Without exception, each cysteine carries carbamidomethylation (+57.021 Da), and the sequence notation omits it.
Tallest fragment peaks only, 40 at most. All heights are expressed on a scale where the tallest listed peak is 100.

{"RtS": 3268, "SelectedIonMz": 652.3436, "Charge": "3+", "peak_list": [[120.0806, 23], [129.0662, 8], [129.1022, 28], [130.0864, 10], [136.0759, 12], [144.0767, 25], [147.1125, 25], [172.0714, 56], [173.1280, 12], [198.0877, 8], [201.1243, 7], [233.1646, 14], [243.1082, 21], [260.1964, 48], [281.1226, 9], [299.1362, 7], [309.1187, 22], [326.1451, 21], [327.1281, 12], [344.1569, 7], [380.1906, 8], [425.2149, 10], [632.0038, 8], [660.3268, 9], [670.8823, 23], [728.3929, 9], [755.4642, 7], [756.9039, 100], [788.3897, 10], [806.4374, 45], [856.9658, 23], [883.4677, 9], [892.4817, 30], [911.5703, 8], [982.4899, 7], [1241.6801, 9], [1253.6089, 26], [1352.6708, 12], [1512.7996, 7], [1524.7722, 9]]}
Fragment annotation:
756.9039  y14++
172.0714  b1
260.1964  y2
806.4374  y15++
892.4817  y17++
129.1022  y1-H2O
147.1125  y1
144.0767  a1
856.9658  y16++
670.8823  y12++
326.1451  b3-H2O
243.1082  b2
173.1280  internal TV-CO
327.1281  b3-NH3
130.0864  y1-NH3
425.2149  b4-H2O
883.4677  y17-H2O++
728.3929  y13++
1241.6801  y11
911.5703  y8
755.4642  y7
201.1243  internal TV
1512.7996  y14
344.1569  b3
ID: [+43.0058]-QATVGDVNTDRPGLLDLK, strong, 90%
Calculated monoisotopic mass: 1954.0120 Da
Matched intensity: 74%
Source protein: Acyl-CoA-binding protein (Dbi, P31786)
Position in protein: 34-51

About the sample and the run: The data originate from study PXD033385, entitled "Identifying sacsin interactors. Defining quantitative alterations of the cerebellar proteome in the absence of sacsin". Species in the dataset: Homo sapiens and Mus musculus. Sample details: strain: C57BL/6; material: cerebellum; genotype: wild type; extract: whole tissue lysate (8 M urea); method: Orbitrap Exploris 480. The proteins had been digested by trypsin. Spectra were acquired by HCD fragmentation.